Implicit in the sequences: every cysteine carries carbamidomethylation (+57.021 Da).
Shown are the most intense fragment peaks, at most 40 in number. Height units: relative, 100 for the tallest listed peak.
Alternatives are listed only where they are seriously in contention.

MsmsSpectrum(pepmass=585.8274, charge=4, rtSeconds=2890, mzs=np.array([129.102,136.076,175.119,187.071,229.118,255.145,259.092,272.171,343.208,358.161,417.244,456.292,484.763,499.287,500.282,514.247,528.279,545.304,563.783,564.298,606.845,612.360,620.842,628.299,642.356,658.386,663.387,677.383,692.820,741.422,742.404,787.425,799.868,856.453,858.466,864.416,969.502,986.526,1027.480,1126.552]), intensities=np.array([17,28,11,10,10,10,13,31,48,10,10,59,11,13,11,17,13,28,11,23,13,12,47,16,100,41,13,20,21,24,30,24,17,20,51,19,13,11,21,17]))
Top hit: KEIEELKQELIQAEIQNGVK selected as M+1
Conf.: 90%
Elemental formula: C102H175N27O35 | Matched intensity: 43% | Protein match: Aminoacyl tRNA synthase complex-interacting multifunctional protein 1 (AIMP1, Q12904) | Location: 57-76 | Order not fixed by the main ion series: K1-L6, K7-E9, N17-K20
Peak annotations:
y4+: 417.24
y5+: 545.30
y6+: 658.39
y7+: 787.43
y8+: 858.47
y9+: 986.53
y11++: 606.85
b6+: 742.40
b9++: 564.30
b10++: 620.84
b11++: 677.38
b12++: 741.42
y1-H2O+: 129.10
y5-NH3+: 528.28
y9-NH3+: 969.50
y9-H2O++: 484.76
int. ELKQ: 499.29

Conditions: Source organism: Homo sapiens. Cleaved with trypsin. Spectra were acquired by HCD fragmentation.